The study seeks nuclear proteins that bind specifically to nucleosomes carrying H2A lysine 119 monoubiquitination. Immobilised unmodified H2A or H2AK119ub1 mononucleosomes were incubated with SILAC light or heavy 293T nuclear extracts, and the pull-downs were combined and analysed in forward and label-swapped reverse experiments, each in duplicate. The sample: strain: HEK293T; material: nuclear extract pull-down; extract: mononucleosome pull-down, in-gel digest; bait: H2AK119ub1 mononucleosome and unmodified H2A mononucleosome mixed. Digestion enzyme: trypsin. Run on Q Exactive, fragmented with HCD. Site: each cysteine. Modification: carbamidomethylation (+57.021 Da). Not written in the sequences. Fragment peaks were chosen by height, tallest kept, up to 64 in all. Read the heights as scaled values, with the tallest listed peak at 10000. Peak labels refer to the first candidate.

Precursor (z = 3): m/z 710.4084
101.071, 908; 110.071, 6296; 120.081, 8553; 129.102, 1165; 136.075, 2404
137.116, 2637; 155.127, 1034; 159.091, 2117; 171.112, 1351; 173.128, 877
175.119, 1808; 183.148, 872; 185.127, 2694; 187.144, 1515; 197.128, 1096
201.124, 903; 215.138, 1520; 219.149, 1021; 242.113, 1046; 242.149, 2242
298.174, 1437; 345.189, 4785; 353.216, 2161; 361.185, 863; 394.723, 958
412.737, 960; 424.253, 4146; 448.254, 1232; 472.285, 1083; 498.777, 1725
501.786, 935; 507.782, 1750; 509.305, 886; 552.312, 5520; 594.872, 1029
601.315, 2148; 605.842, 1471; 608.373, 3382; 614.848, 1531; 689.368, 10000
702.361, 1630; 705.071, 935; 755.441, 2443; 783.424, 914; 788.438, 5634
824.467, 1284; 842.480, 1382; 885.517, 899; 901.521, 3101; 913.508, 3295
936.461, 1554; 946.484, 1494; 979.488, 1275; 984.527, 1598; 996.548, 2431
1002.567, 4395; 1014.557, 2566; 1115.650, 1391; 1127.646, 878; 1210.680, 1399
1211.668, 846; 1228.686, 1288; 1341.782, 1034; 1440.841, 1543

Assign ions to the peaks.
y1 +R(+10) at 185.127 | y3 +PA at 353.216 | y4 +A at 424.253 | y5 +Q at 552.312 | y6 +H at 689.368 | y6^2+ at 345.189 | y7 +V at 788.438 | y7^2+ at 394.723 | y8 +L at 901.521 | y9 +T at 1002.567 | y9^2+ at 501.786 | y10 +L at 1115.650 | b4 at 509.305 | b5 +V at 608.373 | b6 +F at 755.441 | b7 +S at 842.480 | b8 +A at 913.508 | b9 +T at 1014.557 | b9^2+ at 507.782 | b10 +L at 1127.646 | b11 +T at 1228.686 | b11^2+ at 614.848 | b12 +L at 1341.782 | b13 +V at 1440.841 | b7-H2O at 824.467 | b7-H2O^2+ at 412.737 | b8-H2O^2+ at 448.254 | b9-H2O at 996.548 | b9-H2O^2+ at 498.777 | b11-H2O at 1210.680 | b11-NH3 at 1211.668 | b11-H2O^2+ at 605.842 | a8 at 885.517 | internal TL-CO at 187.144 | internal TL-H2O at 197.128 | internal TL at 215.138 | immonium Q at 101.071 | immonium H at 110.071 | immonium F at 120.081

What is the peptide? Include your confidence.
R(+10)QTLVFSATLTLVHQAPAR(+10)
Est. probability: 0.99

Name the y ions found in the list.
y1, y3, y4, y5, y6, y7, y8, y9 and y10.

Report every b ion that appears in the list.
b4, b5, b6, b7, b8, b9, b10, b11, b12 and b13.

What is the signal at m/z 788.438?
m/z 788.438, ion y7, the last 7 residues (VHQAPAR), charge 1+.